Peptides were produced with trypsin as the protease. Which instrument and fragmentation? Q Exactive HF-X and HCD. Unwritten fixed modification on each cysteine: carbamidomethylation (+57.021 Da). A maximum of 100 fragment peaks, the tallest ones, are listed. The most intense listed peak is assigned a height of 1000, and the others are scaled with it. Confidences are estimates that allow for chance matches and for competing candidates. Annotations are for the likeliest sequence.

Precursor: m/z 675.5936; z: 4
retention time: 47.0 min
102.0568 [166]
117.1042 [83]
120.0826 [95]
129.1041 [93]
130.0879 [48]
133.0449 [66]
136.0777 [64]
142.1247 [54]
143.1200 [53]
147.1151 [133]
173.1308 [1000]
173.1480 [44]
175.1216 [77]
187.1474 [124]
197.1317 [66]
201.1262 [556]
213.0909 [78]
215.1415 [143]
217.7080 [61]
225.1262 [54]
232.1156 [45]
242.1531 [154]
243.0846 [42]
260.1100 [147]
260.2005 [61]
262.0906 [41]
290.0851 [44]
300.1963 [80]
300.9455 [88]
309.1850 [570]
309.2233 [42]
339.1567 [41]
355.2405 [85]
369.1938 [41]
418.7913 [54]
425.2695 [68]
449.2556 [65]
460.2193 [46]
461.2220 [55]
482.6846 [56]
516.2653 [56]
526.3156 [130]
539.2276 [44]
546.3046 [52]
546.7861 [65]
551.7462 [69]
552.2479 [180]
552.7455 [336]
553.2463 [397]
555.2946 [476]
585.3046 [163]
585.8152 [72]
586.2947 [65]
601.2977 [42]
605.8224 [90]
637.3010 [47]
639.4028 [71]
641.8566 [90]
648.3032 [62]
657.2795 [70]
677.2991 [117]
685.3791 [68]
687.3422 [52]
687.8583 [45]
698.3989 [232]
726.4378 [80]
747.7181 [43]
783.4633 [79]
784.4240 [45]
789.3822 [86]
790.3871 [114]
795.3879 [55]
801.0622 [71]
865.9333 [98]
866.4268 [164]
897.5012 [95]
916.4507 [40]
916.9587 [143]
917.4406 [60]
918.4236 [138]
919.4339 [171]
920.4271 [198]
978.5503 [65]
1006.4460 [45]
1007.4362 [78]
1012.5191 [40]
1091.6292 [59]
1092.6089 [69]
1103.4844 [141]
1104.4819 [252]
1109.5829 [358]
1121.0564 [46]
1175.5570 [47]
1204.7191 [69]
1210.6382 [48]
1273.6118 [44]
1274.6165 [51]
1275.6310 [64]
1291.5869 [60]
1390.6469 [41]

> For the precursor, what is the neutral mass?
(m/z − 1.00728) × 4 = 2698.345 Da.

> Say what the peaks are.
y1+ +R	175.1216
y3+ +HI	425.2695
y4+ +T	526.3156
y5+ +L	639.4028
y6+ +S	726.4378
y7+ +G	783.4633
y8+ +N	897.5012
y8++	449.2556
y9+ +D	1012.5191
y10+ +P	1109.5829
y10++	555.2946
y11+ +T	1210.6382
y11++	605.8224
b2+ +SI	201.1262
b3+ +V	300.1963
y10-NH3++	546.7861
a2+	173.1308
E immonium	102.0568
C(cam) immonium	133.0449
Y immonium	136.0777

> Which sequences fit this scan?
SIVCETESGHYILTPDNGSLTHIR, confident, 99%

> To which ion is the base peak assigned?
The ion a2+ accounts for m/z 173.1308: the first 2 residues (SI), charge 1+, minus CO.

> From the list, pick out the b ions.
b2 and b3.